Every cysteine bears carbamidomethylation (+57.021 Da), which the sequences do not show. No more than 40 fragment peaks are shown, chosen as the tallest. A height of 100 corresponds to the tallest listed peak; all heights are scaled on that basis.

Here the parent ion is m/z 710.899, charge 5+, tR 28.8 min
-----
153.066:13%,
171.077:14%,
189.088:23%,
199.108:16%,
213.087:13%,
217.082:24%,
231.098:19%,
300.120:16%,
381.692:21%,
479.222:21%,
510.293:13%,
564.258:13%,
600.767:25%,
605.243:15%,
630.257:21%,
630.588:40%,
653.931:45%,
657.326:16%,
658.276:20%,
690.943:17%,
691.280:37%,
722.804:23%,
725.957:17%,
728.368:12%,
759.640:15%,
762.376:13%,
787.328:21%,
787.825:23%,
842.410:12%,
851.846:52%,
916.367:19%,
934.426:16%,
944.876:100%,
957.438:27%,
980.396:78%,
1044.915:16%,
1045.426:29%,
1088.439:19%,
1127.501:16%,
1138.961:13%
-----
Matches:
* TPTPLM(ox)ANDSTETSEAGEEEEDHEGDSENKER	98%
Modifications: oxidation on M6
Theoretical neutral mass: 3549.4445 Da
Bond coverage: 19 of 31
Observed mass: 3549.459 Da
Order not fixed by the main ion series: T1-P2, T3-L5, S10-E12, H23-E24, G25-D26, S27-R32
Peak labels: 762.38 (y6), 381.69 (y6^2), 934.43 (y8 +GD), 600.77 (y10^2 +HE), 658.28 (y11^2 +D), 722.80 (y12^2 +E), 787.33 (y13^2 +E), 851.85 (y14^2 +E), 916.37 (y15^2 +E), 944.88 (y16^2 +G), 630.26 (y16^3), 980.40 (y17^2 +A), 653.93 (y17^3), 1044.92 (y18^2 +E), 1088.44 (y19^2 +S), 725.96 (y19^3), 1138.96 (y20^2 +T), 759.64 (y20^3), 199.11 (b2 +TP), 510.29 (b5 +TPL), 657.33 (b6 +M(ox)), 728.37 (b7 +A), 842.41 (b8 +N), 957.44 (b9 +D), 1127.50 (b11-H2O), 171.08 (ST-H2O internal), 189.09 (ST internal), 213.09 (TE-H2O internal), 217.08 (SE internal), 231.10 (TE internal), 630.59 (y16^3 isotope), 787.83 (y13^2 isotope)

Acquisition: The sample comes from Homo sapiens. The protease used was trypsin. The spectra were recorded with HCD fragmentation.